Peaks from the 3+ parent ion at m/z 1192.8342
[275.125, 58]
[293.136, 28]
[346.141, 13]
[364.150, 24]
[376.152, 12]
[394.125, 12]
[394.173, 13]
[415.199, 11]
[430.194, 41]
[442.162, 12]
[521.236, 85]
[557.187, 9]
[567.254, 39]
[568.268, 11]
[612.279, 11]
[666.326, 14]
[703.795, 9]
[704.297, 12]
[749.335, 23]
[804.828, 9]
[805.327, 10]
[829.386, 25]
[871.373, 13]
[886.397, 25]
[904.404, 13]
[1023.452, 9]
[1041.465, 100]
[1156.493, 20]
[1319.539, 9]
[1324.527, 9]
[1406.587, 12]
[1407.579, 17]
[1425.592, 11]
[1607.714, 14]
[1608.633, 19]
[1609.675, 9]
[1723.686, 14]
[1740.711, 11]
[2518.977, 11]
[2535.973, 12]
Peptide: EAYYDDLTSHETSLDLDSDSYDPDYVHHHH, 0.99
Mass error: +4.1 ppm
Share of listed intensity explained: 85%
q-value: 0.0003
Protein's organism: Caenorhabditis elegans
Precursor neutral mass: 3575.481 Da
Ions assigned: 275.125 y2-H2O, 293.136 y2, 346.141 b3-H2O, 364.150 b3, 376.152 internal-YDP, 394.125 internal-YDD, 415.199 y6++, 430.194 y3, 442.162 internal-YYD, 521.236 y8++, 557.187 internal-YYDD, 567.254 y4, 612.279 internal-PDYVH, 666.326 y5, 703.795 y11++, 704.297 b12-H2O++, 749.335 internal-PDYVHH, 804.828 y13++, 805.327 y13++ isotope, 829.386 y6, 1023.452 y8-H2O, 1041.465 y8, 1156.493 y9, 1319.539 y10, 1324.527 b11, 1406.587 y11, 1407.579 b12-H2O, 1425.592 b12, 1608.633 y13, 1723.686 y14, 1740.711 b15

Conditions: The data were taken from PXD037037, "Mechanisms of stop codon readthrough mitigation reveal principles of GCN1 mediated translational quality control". Species listed for the study: Caenorhabditis elegans and Homo sapiens. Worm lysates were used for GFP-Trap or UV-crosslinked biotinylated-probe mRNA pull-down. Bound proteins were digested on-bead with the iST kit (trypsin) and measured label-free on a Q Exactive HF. Protease: trypsin. Run on Q Exactive HF, fragmented with HCD.